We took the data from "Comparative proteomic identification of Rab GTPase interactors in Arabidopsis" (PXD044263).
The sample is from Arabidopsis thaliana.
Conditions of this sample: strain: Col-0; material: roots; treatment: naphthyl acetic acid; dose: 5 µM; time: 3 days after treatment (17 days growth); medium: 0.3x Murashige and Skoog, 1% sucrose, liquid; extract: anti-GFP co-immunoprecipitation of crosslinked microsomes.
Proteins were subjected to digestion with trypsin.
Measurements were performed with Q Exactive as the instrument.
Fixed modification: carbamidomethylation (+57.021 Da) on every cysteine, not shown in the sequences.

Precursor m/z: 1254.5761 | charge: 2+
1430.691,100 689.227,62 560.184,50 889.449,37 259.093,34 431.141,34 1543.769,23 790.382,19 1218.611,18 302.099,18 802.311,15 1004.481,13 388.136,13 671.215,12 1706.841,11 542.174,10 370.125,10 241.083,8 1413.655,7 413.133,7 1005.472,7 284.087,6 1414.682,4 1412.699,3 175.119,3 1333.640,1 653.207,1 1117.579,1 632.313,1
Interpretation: [Formyl]-SGEEEELYLPDTIDVGTSNQQR (85%)
Calculated mass: 2507.1300 Da
Precursor error: +3.1 ppm
Explained intensity: 97%
Cleavages seen: 14 of 21
Precursor neutral mass: 2507.138 Da
Residues the ladder does not order: S1-E3, T12-I13, G16-T17, S18-Q21
What each peak is:
y_1 175.12
internal EE-H2O 241.08
internal EE 259.09
b_3-H2O 284.09
b_3 302.10
internal EEE-H2O 370.13
internal EEE 388.14
b_4-H2O 413.13
b_4 431.14
b_5-H2O 542.17
b_5 560.18
y_5 632.31
b_6-H2O 671.22
b_6 689.23
y_7 790.38
b_7 802.31
y_8 889.45
y_9 1004.48
y_11 1218.61
y_12 1333.64
y_13-NH3 1413.66
y_13 1430.69
y_14 1543.77
y_15 1706.84